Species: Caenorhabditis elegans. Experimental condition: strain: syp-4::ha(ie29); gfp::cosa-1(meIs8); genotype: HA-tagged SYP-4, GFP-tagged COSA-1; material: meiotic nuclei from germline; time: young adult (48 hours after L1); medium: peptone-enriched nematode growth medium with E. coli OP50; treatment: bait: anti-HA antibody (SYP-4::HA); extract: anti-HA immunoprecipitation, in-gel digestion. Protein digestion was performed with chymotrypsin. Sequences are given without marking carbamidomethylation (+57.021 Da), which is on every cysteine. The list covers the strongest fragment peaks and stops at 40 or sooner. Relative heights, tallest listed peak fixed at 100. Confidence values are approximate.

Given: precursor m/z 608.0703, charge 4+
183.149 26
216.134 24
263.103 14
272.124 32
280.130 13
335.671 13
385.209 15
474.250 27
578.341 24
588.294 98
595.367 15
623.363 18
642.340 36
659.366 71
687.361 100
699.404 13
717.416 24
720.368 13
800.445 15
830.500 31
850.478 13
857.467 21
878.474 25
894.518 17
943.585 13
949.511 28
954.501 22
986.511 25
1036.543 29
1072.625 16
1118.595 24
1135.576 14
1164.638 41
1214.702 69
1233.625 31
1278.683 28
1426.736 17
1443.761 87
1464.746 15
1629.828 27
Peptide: GRIM[Oxidation]NVIGEPIDERGPIASKNF, probable
Chemical formula: C105H173N31O33S | Calculated monoisotopic mass: 2428.2533 Da | Matched intensity: 53% | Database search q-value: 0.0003 | Protein: ATP synthase subunit beta, mitochondrial (atp-2, P46561) | Protein's organism: Caenorhabditis elegans | Order not fixed by the main ion series: G1-M4, P10-I11, E13-K20, N21-F22
Peak assignments: 216.134 = internal-SK | 263.103 = y2-NH3 | 280.130 = y2 | 335.671 = b6-NH3++ | 474.250 = b4 | 588.294 = b5 | 623.363 = b6-CH4SO | 659.366 = a6 | 687.361 = b6 | 800.445 = b7 | 857.467 = b8 | 986.511 = b9 | 1118.595 = y10 | 1233.625 = y11 | 1426.736 = y13-NH3 | 1443.761 = y13 | 1629.828 = y15